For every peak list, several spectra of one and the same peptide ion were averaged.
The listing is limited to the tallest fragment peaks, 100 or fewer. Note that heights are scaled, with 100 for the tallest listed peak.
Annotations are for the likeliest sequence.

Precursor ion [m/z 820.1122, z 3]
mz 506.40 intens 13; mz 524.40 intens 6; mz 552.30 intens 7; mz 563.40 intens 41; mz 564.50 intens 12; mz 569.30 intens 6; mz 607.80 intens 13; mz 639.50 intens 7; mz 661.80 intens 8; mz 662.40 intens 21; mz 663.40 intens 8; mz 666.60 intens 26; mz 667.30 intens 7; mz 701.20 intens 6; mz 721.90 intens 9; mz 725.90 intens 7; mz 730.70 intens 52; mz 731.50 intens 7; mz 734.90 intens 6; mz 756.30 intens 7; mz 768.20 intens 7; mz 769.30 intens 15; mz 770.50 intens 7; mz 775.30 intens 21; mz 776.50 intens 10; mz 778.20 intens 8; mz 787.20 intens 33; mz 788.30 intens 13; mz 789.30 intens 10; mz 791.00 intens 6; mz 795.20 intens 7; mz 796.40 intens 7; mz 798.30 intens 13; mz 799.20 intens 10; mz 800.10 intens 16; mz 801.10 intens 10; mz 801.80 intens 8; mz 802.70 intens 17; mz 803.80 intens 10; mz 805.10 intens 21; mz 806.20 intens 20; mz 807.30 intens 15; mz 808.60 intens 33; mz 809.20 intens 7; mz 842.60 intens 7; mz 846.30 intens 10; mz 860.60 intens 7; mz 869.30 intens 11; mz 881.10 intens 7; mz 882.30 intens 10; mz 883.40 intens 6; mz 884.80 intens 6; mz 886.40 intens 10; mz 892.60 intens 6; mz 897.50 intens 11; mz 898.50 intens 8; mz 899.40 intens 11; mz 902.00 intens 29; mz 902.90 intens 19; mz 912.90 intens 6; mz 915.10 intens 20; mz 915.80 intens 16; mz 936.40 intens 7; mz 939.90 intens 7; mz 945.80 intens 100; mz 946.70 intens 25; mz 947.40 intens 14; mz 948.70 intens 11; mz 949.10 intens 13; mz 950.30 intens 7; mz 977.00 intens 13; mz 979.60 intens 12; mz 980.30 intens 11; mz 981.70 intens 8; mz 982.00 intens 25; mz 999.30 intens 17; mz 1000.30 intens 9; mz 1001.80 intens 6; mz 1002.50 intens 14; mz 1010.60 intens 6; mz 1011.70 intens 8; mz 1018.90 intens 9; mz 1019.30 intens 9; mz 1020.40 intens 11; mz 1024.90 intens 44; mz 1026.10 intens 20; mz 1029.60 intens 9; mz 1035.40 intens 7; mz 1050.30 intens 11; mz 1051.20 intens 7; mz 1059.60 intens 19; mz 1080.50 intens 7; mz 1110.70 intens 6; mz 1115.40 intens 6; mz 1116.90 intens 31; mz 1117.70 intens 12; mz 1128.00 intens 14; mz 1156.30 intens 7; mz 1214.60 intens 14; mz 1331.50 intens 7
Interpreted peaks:
y20++	945.80
y16++	730.70
y7+	563.40
b7+ or y17++	787.20
y23++	1116.90
y19++	902.00
y15++	666.60
y9+	775.30
b9+	999.30
b7-H2O+	769.30
y11+	947.40
b23++	1128.00
b19++	977.00
y7+ isotope	564.50
b8-NH3+	869.30
b18++	948.70
b20++	1020.40
y10+	846.30
b8+	886.40
b9+ isotope	1000.30
b16++	842.60
b14++	756.30
y15+	1331.50
b5+	569.30
Sequence: ILDNLSMVIKPGETTALVGSSGAGK
Match probability: 0.99
Modifications: none
Elemental formula: C106H184N28O36S
Share of listed intensity explained: 37%
Source protein: Bile salt export pump (Abcb11, O70127)
Position in protein: 437-461
Organism: Rattus norvegicus

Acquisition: The sample material stems from Rattus norvegicus. For these spectra the fragmentation method was CID. Low-resolution MS/MS; allow 0.5 m/z on fragment masses.